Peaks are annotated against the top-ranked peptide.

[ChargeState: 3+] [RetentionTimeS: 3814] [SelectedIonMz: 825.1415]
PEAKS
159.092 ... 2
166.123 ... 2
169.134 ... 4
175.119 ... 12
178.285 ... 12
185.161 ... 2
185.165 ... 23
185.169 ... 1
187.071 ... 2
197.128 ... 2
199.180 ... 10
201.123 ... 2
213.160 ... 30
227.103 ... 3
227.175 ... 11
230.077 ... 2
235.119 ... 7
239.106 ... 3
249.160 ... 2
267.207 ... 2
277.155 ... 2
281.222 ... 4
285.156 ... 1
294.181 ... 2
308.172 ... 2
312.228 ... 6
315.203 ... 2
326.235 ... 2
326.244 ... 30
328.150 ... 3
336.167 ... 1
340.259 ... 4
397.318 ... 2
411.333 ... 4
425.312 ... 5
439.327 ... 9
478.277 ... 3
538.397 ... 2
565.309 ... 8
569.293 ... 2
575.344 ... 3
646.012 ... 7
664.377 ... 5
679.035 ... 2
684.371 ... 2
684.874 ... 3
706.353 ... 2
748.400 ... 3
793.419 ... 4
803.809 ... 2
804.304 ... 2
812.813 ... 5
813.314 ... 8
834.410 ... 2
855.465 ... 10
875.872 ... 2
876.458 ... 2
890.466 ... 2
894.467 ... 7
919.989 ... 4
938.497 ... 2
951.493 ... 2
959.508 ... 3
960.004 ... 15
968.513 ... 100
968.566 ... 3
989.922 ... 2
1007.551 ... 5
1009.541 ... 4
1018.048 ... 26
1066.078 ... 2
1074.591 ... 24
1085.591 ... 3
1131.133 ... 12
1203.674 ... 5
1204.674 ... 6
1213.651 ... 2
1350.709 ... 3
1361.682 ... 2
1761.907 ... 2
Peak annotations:
  175.12 y1 +R
  575.34 y4 +MLR
  684.37 y10++
  748.40 y11++ +Q
  855.47 y13++ +TL
  919.99 y14++ +E
  968.51 y15++ +P
  1018.05 y16++ +V
  1074.59 y17++ +I
  1131.13 y18++ +I
  213.16 b2 +VL
  326.24 b3 +I
  439.33 b4 +I
  538.40 b5 +V
  1085.59 y8-NH3
  1213.65 y9-NH3
  1350.71 y10-NH3
  959.51 y15-H2O++
  960.00 y15-NH3++
  1009.54 y16-NH3++
  1066.08 y17-NH3++
  185.17 a2
  411.33 a4
  169.13 int. VP-CO
  197.13 int. VP
  199.18 int. LI-CO
  227.10 int. PE
  227.18 int. LI
  328.15 int. PET
  340.26 int. LII
  569.29 int. PETLQ
  706.35 int. PETLQH
  159.09 imm. W
  684.87 y10++ 13C
Proposed peptide: VLIIVPETLQHQWLVEMLRR (prob. 0.99)
Mods: none
Calculated mass: 2472.4039 Da
Share of listed intensity explained: 70%
Backbone bonds with an ion: 10 of 19
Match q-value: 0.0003
Source protein: RNA polymerase-associated protein RapA (rapA, P60241)
Protein positions: 203-222
Organism: Escherichia coli
Measured neutral mass: 2472.403 Da

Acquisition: Derived from Escherichia coli. Sample conditions: run type: fraction series; strain: K12; material: affinity pull-down eluate from cell lysate; genotype: SPA-tagged yacL; treatment: anti-FLAG pull-down, bait YacL; extract: sulfo-SDA crosslinked tryptic peptides, peptide size exclusion fraction; fraction: SEC fraction 07. The digesting enzyme was trypsin. The peptides were measured on Orbitrap Fusion Lumos.